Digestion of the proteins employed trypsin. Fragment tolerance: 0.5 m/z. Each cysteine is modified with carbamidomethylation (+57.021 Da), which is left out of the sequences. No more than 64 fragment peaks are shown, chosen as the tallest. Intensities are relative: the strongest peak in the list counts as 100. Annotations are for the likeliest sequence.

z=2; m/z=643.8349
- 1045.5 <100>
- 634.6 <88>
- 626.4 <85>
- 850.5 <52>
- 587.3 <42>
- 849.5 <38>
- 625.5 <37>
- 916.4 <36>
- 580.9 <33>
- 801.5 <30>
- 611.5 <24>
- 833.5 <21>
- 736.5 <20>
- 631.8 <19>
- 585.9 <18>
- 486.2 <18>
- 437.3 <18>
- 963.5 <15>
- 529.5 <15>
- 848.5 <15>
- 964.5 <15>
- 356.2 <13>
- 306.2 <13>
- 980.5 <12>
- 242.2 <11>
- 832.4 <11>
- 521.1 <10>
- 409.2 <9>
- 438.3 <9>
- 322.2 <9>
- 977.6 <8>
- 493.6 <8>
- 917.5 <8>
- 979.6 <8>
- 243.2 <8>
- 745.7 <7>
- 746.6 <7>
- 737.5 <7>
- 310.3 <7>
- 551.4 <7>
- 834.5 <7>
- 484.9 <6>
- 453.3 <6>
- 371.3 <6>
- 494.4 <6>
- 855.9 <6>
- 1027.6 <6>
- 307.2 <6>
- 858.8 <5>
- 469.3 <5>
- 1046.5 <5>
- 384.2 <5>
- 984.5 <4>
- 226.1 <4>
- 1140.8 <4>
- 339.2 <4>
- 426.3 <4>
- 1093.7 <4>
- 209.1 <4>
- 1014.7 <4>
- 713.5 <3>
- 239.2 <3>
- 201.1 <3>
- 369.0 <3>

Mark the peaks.
1045.5 y8
634.6 precursor-H2O 2+
587.3 y9 2+
849.5 b7
916.4 y7
801.5 y6
736.5 b6
486.2 b4
242.2 b2
832.4 b7-NH3
438.3 y3
977.6 b8
917.5 y7 M+1
737.5 b6 M+1
310.3 y2
551.4 y4
371.3 b3
1027.6 y8-H2O
469.3 b4-NH3
1046.5 y8 M+1

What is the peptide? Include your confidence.
LKEDYSLQYK - almost certain, 99%

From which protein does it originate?
Uncharacterized protein (NWMN_0823, A0A0H3KFC1), residues 114 to 123.

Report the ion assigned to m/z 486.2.
That peak, m/z 486.2, is b4: the first 4 residues (LKED), charge 1+.